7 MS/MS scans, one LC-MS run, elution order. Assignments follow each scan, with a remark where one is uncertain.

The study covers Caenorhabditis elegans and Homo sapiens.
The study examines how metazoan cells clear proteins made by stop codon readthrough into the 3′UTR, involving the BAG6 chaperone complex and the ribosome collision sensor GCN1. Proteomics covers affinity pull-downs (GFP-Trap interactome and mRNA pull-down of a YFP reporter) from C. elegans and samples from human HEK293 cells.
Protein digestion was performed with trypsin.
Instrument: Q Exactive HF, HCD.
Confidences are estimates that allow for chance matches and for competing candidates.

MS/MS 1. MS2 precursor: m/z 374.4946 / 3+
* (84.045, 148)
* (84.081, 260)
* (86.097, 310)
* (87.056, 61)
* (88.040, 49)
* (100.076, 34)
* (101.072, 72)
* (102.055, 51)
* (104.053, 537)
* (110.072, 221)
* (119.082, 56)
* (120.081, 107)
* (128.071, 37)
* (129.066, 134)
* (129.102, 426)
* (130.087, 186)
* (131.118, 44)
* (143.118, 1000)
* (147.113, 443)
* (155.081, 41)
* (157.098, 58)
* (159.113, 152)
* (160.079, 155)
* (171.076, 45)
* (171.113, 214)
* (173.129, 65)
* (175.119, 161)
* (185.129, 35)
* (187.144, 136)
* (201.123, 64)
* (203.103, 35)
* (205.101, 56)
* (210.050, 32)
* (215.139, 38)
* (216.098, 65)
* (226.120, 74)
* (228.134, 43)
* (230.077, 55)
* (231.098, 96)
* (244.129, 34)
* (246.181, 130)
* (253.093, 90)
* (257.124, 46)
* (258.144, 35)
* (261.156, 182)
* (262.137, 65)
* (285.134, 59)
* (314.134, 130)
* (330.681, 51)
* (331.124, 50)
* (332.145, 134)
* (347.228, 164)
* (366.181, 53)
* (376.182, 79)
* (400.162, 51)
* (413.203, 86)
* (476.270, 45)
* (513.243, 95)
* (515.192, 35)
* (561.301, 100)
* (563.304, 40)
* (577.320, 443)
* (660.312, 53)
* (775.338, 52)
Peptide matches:
* MTNDFHN[Deamidated]NK	moderate, 75%
* MTNDFHNN[Deamidated]K	very weak, 25%
Identified fragments, assuming the first: 84.081 [imm. K-NH3] | 87.056 [imm. N] | 88.040 [imm. D] | 104.053 [imm. M] | 110.072 [imm. H] | 120.081 [imm. F] | 129.102 [y1-H2O] | 130.087 [y1-NH3] | 147.113 [y1] | 205.101 [a2] | 244.129 [y2-NH3] | 257.124 [y4^2] | 261.156 [y2] | 331.124 [int TND] | 376.182 [y3] | 400.162 [int DFH] | 513.243 [y4] | 515.192 [int DFHN[Deamidated]] | 660.312 [y5] | 775.338 [y6]

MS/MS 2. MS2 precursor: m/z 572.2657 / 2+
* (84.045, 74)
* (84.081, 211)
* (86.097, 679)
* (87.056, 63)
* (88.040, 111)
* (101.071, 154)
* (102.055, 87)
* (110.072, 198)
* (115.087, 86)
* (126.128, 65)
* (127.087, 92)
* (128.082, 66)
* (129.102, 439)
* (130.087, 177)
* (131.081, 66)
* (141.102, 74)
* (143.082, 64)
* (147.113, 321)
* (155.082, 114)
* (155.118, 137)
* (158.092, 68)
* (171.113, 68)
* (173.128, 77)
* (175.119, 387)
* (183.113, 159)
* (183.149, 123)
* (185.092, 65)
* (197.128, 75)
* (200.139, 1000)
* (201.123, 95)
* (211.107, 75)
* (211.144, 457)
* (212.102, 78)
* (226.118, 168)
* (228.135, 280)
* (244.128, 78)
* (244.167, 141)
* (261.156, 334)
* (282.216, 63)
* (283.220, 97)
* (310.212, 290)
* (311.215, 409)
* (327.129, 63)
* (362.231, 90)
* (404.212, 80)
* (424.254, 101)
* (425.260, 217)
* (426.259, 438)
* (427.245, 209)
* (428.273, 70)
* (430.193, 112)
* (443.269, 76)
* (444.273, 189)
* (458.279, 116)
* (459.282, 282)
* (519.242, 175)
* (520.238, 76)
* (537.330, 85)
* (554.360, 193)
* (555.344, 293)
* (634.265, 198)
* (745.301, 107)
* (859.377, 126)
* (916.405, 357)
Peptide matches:
* NIGPQN[Deamidated]DQEK	strong, 90%
Modifications: deamidation on N6 | Formula: C46H74N14O20 | Backbone bonds with an ion: 6 of 9 | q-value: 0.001 | Stretches of unproven order: N1-I2, P4-Q5, Q8-E9
Identified fragments: 84.045 [imm. E-H2O] | 84.081 [imm. K-NH3] | 86.097 [imm. L/I] | 87.056 [a1] | 88.040 [imm. D] | 101.071 [imm. Q] | 102.055 [imm. E] | 129.102 [y1-H2O] | 130.087 [y1-NH3] | 147.113 [y1] | 200.139 [a2] | 211.107 [b2-NH3] | 228.135 [b2] | 404.212 [y3] | 430.193 [y7^2] | 519.242 [y4] | 634.265 [y5] | 745.301 [y6-NH3] | 859.377 [y7] | 916.405 [y8]

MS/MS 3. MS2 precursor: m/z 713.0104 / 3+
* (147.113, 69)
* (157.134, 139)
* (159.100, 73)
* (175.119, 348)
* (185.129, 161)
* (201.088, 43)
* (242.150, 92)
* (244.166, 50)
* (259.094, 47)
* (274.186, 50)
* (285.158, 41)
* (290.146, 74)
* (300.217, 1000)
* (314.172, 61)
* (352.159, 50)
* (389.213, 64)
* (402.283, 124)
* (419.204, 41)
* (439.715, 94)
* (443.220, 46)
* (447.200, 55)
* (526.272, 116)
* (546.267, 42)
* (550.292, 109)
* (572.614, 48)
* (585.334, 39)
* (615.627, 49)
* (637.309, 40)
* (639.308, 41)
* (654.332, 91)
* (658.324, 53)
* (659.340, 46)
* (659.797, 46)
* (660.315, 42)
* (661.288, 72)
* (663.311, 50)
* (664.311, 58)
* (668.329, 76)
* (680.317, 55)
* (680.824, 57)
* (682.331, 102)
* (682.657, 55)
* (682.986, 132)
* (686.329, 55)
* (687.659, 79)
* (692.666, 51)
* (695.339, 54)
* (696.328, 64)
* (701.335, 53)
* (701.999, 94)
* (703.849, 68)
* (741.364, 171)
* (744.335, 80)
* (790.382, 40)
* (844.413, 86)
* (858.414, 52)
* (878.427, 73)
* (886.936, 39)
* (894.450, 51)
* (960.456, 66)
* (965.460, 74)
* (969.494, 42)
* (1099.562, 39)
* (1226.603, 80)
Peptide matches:
* LAEELRQEQEHSMHIER as its M+2 isotope	moderate, 80%
* LAEELRQEQ[Deamidated]EHSMHIER as its M+1 isotope	very weak, 10%
Identified fragments, assuming the first: 157.134 [a2] | 175.119 [y1] | 185.129 [b2] | 314.172 [b3] | 443.220 [b4] | 668.329 [y5-NH3] | 682.331 [b11^2] | 790.382 [y12^2] | 969.494 [b8] | 1226.603 [b10]

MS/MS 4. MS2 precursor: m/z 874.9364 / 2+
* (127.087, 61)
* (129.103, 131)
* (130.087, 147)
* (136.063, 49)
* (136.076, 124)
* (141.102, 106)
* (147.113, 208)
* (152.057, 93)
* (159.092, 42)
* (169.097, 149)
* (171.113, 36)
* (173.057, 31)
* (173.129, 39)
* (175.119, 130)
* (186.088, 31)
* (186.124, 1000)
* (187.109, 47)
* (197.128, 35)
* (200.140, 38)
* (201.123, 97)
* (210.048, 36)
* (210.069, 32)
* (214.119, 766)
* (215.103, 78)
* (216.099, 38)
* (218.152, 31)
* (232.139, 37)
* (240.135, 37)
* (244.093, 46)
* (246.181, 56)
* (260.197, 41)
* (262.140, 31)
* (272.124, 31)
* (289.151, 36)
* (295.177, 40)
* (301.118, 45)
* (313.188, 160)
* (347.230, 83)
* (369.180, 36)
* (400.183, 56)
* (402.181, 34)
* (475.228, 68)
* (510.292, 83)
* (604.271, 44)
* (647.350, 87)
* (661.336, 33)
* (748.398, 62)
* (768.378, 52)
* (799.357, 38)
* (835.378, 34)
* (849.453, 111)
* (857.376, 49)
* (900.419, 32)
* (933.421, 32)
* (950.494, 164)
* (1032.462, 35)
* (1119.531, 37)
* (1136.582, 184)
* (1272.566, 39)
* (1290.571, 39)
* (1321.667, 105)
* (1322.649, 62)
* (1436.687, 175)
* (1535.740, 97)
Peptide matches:
* NVVN[Deamidated]GQWTTTHYTVK	very strong, 98%
Modifications: deamidation on N4 | Formula: C78H117N21O25 | Backbone bonds with an ion: 12 of 14 | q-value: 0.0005 | Stretches of unproven order: N1-V2, G5-Q6
Identified fragments: 129.103 [y1-H2O] | 130.087 [y1-NH3] | 136.076 [imm. Y] | 147.113 [y1] | 159.092 [imm. W] | 173.057 [int N[Deamidated]G] | 173.129 [int TV-CO] | 186.088 [int GQ] | 186.124 [a2] | 187.109 [int VN[Deamidated]-CO] | 201.123 [int TV] | 214.119 [b2] | 215.103 [int VN[Deamidated]] | 246.181 [y2] | 272.124 [int VN[Deamidated]G] | 295.177 [b3-H2O] | 313.188 [b3] | 347.230 [y3] | 400.183 [int VN[Deamidated]GQ] | 510.292 [y4] | 647.350 [y5] | 661.336 [y11^2] | 748.398 [y6] | 768.378 [y13^2] | 849.453 [y7] | 900.419 [b8] | 950.494 [y8] | 1136.582 [y9] | 1321.667 [y11] | 1436.687 [y12] | 1535.740 [y13]

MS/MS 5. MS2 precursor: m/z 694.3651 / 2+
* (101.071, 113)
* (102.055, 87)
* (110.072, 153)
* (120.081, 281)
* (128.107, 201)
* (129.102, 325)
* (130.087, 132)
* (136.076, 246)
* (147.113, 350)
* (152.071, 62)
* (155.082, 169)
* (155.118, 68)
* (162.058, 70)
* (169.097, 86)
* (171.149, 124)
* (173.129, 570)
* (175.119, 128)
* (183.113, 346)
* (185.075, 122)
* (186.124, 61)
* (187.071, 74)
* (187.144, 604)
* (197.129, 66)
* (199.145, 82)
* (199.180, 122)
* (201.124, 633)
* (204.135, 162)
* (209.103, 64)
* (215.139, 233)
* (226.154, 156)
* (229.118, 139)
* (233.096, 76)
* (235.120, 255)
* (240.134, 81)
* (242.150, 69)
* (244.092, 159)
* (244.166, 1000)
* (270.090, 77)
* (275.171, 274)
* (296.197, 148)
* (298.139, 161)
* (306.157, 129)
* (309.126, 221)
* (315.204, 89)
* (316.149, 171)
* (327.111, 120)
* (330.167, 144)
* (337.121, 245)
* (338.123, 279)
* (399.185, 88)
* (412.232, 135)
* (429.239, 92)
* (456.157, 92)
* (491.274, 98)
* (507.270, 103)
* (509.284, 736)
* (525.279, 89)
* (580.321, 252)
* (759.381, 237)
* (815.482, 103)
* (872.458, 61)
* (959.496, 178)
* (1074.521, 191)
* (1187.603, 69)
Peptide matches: no confident match

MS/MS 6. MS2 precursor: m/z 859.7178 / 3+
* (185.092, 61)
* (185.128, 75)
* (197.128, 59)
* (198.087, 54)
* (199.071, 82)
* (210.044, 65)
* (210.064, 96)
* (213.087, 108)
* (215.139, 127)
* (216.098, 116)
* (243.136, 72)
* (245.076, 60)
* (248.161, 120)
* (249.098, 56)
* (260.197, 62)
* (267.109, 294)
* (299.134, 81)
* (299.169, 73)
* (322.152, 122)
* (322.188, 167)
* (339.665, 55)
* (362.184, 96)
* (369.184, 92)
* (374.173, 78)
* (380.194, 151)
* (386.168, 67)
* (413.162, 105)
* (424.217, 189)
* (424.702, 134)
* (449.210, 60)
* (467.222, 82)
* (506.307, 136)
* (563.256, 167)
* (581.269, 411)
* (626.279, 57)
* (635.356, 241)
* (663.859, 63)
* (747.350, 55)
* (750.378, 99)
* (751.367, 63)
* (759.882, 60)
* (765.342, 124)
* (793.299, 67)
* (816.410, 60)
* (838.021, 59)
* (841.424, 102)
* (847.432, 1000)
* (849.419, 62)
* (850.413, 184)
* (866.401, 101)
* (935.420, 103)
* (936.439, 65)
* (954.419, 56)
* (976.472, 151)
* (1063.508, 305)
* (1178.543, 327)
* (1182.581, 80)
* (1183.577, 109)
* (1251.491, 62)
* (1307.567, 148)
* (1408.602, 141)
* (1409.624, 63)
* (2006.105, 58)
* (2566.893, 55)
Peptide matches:
* HEISNPSTSTNTEDSEPDEAIFR as its M+1 isotope	moderate, 80%
* HEISNPSTSTN[Deamidated]TEDSEPDEAIFR	very weak, 20%
Identified fragments, assuming the first: 185.092 [int PS] | 185.128 [int AI] | 198.087 [int TN-H2O] | 213.087 [int PD] | 215.139 [int EI-CO] | 216.098 [int TN] | 243.136 [int EI] | 245.076 [int ED] | 249.098 [b2-H2O] | 267.109 [b2] | 299.134 [int SNP] | 322.188 [y2] | 339.665 [b6^2] | 362.184 [b3-H2O] | 374.173 [b7-H2O^2] | 380.194 [b3] | 386.168 [int SNPS] | 424.217 [y7^2] | 424.702 [b8-H2O^2] | 449.210 [b4-H2O] | 467.222 [b4] | 506.307 [y4] | 563.256 [b5-H2O] | 581.269 [b5] | 626.279 [b12-H2O^2] | 635.356 [y5] | 747.350 [b7-H2O] | 750.378 [y6] | 765.342 [b7] | 847.432 [y7] | 866.401 [b8] | 935.420 [b9-H2O] | 976.472 [y8] | 1063.508 [y9] | 1178.543 [y10] | 1307.567 [y11] | 1408.602 [y12]

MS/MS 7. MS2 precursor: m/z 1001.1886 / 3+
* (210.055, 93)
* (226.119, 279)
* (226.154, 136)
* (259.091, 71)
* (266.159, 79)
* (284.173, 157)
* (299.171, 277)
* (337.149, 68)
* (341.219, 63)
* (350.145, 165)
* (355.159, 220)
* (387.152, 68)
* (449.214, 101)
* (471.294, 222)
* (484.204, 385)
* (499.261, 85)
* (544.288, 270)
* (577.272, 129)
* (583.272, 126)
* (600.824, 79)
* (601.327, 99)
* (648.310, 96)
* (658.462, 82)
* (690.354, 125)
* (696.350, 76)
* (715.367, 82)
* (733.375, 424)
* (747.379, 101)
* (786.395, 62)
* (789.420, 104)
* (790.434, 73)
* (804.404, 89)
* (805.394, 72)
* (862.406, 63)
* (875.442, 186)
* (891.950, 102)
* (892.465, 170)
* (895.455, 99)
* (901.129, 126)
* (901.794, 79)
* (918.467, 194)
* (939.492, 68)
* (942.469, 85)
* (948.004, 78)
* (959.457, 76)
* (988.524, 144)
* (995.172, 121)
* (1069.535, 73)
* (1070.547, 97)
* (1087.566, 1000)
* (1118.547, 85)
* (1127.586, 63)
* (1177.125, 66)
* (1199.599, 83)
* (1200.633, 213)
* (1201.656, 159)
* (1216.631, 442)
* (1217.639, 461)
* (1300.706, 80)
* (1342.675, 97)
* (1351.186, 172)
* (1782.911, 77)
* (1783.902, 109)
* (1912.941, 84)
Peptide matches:
* NALPDHVQIVEPQ[Deamidated]EEVLPKEPHSQHK as its M+2 isotope	weak, 60%
* NALPDHVQIVEPQEEVLPKEPHSQHK as its M+3 isotope	very weak, 30%
Identified fragments, assuming the first: 226.154 [int PK] | 259.091 [int Q[Deamidated]E] | 266.159 [y2-H2O] | 284.173 [y2] | 299.171 [b3] | 341.219 [int VQI] | 350.145 [int PDH] | 449.214 [int PDHV] | 499.261 [y4] | 577.272 [int PDHVQ] | 600.824 [y10^2] | 601.327 [y10^2+i] | 648.310 [b6] | 690.354 [int PDHVQI] | 715.367 [y6-H2O] | 733.375 [y6] | 747.379 [b7] | 786.395 [b14^2] | 862.406 [y7] | 875.442 [b8] | 892.465 [y15^2] | 901.129 [y23^3] | 988.524 [b9] | 1069.535 [y9-H2O] | 1070.547 [b10-NH3] | 1087.566 [y9] | 1118.547 [y19-NH3^2] | 1199.599 [b11-NH3] | 1200.633 [y10] | 1216.631 [b11] | 1217.639 [b11+i] | 1342.675 [y23-NH3^2] | 1351.186 [y23^2] | 1783.902 [y15] | 1912.941 [b17]